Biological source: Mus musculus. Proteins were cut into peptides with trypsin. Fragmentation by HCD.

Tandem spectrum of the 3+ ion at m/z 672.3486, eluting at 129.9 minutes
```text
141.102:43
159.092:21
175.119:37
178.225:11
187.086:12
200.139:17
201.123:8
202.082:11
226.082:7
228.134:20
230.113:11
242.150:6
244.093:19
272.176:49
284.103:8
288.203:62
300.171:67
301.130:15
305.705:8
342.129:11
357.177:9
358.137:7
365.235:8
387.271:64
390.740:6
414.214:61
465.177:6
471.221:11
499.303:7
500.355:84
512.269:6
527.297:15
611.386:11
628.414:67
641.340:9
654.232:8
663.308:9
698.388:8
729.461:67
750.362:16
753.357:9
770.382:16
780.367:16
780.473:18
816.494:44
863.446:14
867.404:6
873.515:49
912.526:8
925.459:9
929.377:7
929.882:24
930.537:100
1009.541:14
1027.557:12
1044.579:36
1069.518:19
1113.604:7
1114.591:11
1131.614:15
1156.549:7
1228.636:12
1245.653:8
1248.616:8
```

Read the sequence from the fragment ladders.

The precursor m/z of 672.3486 at charge 3+ translates to a neutral mass of 2014.024 Da.

The y series goes from the C-terminus, and its starting value is water plus a proton (19.018):
y1 175.119: +156.101 = R
y2 288.203: +113.084 = L/I
y3 387.271: +99.068 = V
y4 500.355: +113.084 = L/I
y5 628.414: +128.059 = Q
y6 729.461: +101.047 = T
y7 816.494: +87.033 = S
y8 873.515: +57.021 = G
y9 930.537: +57.022 = G
y10 1044.579: +114.042 = N
y11 1131.614: +87.035 = S
y12 1245.653: +114.039 = N
What remains between the final y ion and the whole peptide (MH+)? 769.38 = residues left unassigned

Here is the b series, read from the N-terminus and starting from a proton (1.007):
b2 300.171: +299.164 = a gap that could be L/I + W
b3 414.214: +114.043 = N
b4 527.297: +113.083 = L/I
b5 641.340: +114.043 = N
b6 770.382: +129.042 = E

Reading, N- to C-terminus: [299.164]NLNENSNGGSTQLVLR (unresolved stretches are given as masses). Mass does not tell L from I, so L stands for either.

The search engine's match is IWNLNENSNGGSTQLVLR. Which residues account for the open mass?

299.164 Da is IW, whose residues add up to 299.163.
Its calculated mass is 2014.023 Da, and the precursor gives 2014.024.

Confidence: very high, 99%
Fragment ions:
159.092: imm W
175.119: y1+
200.139: internal NL-CO
202.082: internal NS
226.082: internal NE-H2O
228.134: internal NL
230.113: internal TQ
242.150: internal QL
244.093: internal NE
272.176: a2+
288.203: y2+
300.171: b2+
301.130: internal WN
357.177: internal LNE
358.137: internal NEN
365.235: y6++
387.271: y3+
414.214: b3+
471.221: internal NLNE
499.303: a4+
500.355: y4+
527.297: b4+
611.386: y5-NH3+
628.414: y5+
641.340: b5+
729.461: y6+
753.357: b6-NH3+
770.382: b6+
816.494: y7+
867.404: b7-NH3+
873.515: y8+
912.526: y9-H2O+
930.537: y9+
1027.557: y10-NH3+
1044.579: y10+
1113.604: y11-H2O+
1114.591: y11-NH3+
1131.614: y11+
1228.636: y12-NH3+
1245.653: y12+